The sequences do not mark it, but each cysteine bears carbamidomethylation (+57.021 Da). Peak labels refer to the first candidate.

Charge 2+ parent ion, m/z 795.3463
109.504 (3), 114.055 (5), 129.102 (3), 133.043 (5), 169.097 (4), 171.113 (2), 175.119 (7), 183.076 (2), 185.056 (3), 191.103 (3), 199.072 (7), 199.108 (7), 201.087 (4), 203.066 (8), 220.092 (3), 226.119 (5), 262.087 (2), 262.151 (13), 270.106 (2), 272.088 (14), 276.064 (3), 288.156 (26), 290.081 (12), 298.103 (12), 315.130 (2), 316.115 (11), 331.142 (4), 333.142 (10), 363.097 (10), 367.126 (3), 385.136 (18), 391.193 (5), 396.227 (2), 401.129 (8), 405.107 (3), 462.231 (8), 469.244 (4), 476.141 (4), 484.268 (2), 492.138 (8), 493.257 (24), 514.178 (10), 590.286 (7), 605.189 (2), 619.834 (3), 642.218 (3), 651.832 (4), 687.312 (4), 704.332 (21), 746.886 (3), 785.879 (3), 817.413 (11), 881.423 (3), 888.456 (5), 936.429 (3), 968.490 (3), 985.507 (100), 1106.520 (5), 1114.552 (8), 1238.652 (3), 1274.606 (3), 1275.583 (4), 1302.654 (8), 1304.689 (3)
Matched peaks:
114.055: b1
133.043: C(cam) immonium
169.097: internal PA
175.119: y1
183.076: b2-18
185.056: internal SD-18
201.087: b2
203.066: internal SD
262.087: internal CE-28
262.151: y2
276.064: internal DC
290.081: internal CE
298.103: b3-18
316.115: b3
363.097: internal SDC
391.193: y3
396.227: internal PALN
405.107: internal DCE
462.231: y4
476.141: b4
492.138: internal SDCE
493.257: y9^2
590.286: y5
605.189: b5
687.312: y6-17
704.332: y6
817.413: y7
888.456: y8
968.490: y9-17
985.507: y9
1114.552: y10
Suggested sequence: [+42.0106]-ASDCEPALNQAESR (prob. 0.99)
Modifications: acetylation on the N-terminus; Calculated monoisotopic mass: 1588.6787 Da; Precursor mass error: -0.4 ppm; Matched intensity: 63%; Bonds covered: 13 of 13; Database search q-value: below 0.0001; Order taken from the database: none

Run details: This one is from Mus musculus. Recorded for this sample: material: brain tryptic digest; dose: 100 ng peptide injected. The proteins were cleaved with trypsin. Run on Q Exactive, fragmented with HCD.